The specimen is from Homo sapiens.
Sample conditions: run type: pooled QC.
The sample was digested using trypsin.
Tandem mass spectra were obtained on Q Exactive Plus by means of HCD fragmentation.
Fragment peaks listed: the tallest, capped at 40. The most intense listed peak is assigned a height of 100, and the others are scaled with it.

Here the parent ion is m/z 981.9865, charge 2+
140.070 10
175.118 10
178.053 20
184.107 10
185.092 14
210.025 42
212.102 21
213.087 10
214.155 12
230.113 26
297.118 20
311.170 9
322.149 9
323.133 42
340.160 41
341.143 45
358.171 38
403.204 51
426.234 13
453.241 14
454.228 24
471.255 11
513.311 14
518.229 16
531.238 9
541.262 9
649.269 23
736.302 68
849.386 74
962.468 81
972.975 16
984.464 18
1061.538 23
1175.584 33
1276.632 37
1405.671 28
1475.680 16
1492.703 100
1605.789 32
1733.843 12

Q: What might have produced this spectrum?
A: QTQISETNVILSMDNNR (confidence 0.90)

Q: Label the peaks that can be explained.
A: y1 at 175.118 | y3 at 403.204 | y4 at 518.229 | y5 at 649.269 | y6 at 736.302 | y7 at 849.386 | y8 at 962.468 | y9 at 1061.538 | y10 at 1175.584 | y11 at 1276.632 | y12 at 1405.671 | y13 at 1492.703 | y14 at 1605.789 | y15 at 1733.843 | b2 at 230.113 | b3 at 358.171 | b4 at 471.255 | y13-NH3 at 1475.680 | b2-H2O at 212.102 | b2-NH3 at 213.087 | b3-H2O at 340.160 | b3-NH3 at 341.143 | b4-H2O at 453.241 | b4-NH3 at 454.228 | b5-NH3 at 541.262 | b9-NH3 at 984.464 | precursor-H2O++ at 972.975

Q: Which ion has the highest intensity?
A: The m/z 1492.703 peak is y13, meaning the last 13 residues (SETNVILSMDNNR), charge 1+.